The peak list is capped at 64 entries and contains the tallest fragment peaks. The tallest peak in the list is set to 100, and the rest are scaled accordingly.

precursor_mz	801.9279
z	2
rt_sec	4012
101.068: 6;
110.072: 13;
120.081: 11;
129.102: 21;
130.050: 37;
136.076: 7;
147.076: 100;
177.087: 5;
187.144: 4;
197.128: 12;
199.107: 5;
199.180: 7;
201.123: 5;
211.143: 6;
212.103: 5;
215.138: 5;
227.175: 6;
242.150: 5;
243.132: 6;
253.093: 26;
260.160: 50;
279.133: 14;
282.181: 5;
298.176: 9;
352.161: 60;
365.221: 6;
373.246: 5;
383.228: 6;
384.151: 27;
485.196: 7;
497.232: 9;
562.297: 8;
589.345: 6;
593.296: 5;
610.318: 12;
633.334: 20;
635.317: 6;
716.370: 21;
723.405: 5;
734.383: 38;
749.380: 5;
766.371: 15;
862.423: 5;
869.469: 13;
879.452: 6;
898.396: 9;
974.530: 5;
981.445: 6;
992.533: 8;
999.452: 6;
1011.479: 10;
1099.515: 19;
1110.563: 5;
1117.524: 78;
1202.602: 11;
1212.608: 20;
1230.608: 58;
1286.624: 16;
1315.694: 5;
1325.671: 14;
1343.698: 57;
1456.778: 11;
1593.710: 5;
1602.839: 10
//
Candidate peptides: {"DHVPLATPNGDILIQ": "almost certain"}
Mods: none; Calculated mass: 1601.8413 Da; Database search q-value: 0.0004; Precursor neutral mass: 1601.841 Da
Explained peaks:
110.072: immonium H
130.050: y1-NH3
147.076: y1
197.128: int VP
199.107: int TP
199.180: int IL-CO
211.143: int PL
212.103: int PN
227.175: int IL
242.150: y2-H2O
243.132: y2-NH3
253.093: b2
260.160: y2
282.181: int PLA
352.161: b3
373.246: y3
383.228: int PLAT
384.151: int PNGD
497.232: int PNGDI
562.297: b5
610.318: int PNGDIL
633.334: b6
716.370: b7-H2O
734.383: b7
869.469: y8
1099.515: b11-H2O
1117.524: b11
1212.608: b12-H2O
1230.608: b12
1315.694: a13
1325.671: b13-H2O
1343.698: b13
1456.778: b14
1602.839: precursor

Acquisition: Species: Mus musculus. The peptides under study were measured in the absence of a protease digestion step. The mass spectrometer used for acquisition was Q Exactive.